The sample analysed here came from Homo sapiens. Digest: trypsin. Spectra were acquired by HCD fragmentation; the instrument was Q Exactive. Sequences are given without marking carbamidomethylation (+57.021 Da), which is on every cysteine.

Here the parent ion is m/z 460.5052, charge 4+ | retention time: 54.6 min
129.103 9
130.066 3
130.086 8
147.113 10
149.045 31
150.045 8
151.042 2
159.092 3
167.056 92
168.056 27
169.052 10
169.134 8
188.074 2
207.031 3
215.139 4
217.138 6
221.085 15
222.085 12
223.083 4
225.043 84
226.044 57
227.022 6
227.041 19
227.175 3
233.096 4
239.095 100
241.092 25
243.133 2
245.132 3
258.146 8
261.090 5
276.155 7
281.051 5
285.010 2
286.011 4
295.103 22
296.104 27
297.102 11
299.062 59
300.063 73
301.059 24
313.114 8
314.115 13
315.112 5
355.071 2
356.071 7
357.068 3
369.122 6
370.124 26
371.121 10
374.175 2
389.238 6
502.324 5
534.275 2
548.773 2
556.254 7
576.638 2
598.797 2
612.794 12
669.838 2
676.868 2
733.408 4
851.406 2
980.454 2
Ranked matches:
1) LMELHRQ(deam)WELLLEK, good, 85%
PTMs: deamidation on Q7
Explained intensity: 9%
Cleavages seen: 8 of 13
Protein: Spectrin alpha chain, non-erythrocytic 1 (SPTAN1, Q13813)
Protein's organism: Homo sapiens
Precursor neutral mass: 1837.992 Da
Order not shown by the fragments: L1-M2, H5-E9
What each peak is:
* 147.113 = y1
* 276.155 = y2
* 389.238 = y3
* 502.324 = y4
* 676.868 = y10²⁺
* 733.408 = y11²⁺
* 245.132 = b2
* 374.175 = b3
* 612.794 = b9²⁺
* 129.103 = y1-H2O
* 130.086 = y1-NH3
* 258.146 = y2-H2O
* 130.066 = y2-NH3²⁺
* 217.138 = a2
* 159.092 = immonium W